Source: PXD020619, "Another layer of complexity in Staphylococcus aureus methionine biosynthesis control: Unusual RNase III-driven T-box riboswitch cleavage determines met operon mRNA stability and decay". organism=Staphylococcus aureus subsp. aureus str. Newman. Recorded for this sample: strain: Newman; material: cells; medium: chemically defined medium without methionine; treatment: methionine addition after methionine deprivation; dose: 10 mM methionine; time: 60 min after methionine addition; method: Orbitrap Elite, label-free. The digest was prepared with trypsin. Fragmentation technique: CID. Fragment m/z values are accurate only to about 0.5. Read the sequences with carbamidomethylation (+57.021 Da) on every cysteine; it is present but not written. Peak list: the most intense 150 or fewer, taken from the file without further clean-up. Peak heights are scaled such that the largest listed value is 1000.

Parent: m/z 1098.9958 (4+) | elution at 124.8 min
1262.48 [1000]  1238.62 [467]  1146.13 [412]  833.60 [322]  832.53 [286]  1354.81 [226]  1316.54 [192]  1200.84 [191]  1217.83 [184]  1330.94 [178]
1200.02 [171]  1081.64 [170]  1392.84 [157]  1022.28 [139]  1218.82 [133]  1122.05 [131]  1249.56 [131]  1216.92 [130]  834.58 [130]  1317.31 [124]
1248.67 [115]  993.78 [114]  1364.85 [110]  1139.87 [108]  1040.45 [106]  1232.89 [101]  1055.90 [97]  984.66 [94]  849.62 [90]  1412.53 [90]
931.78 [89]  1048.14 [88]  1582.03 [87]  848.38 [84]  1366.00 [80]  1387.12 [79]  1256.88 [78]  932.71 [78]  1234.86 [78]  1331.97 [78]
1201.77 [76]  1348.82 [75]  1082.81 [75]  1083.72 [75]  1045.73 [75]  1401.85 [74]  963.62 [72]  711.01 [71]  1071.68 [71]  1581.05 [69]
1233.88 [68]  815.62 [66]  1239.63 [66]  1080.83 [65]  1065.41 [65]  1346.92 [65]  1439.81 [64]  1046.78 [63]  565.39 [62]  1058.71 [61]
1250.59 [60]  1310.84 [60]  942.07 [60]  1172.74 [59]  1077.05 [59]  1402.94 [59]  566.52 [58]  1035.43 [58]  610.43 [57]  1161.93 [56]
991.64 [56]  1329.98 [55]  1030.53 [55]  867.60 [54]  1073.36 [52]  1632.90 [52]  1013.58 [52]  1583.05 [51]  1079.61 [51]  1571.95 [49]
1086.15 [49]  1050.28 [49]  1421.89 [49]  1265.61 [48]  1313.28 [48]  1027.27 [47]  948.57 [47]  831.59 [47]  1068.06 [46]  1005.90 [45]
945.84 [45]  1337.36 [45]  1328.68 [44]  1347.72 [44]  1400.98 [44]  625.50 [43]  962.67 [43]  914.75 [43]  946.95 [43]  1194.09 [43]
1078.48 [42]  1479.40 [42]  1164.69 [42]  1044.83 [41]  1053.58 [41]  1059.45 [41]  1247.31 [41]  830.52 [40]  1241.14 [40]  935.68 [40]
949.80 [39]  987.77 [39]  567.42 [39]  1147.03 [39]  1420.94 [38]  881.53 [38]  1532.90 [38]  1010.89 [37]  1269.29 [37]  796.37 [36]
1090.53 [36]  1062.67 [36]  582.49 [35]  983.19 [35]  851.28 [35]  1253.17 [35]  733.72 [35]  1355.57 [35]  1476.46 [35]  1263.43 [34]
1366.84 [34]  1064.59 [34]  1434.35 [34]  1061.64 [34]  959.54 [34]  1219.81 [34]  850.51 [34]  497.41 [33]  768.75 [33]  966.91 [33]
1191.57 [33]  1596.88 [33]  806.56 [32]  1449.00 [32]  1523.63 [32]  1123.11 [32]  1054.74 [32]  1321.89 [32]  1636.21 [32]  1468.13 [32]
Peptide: not identified
Measured neutral mass: 4391.954 Da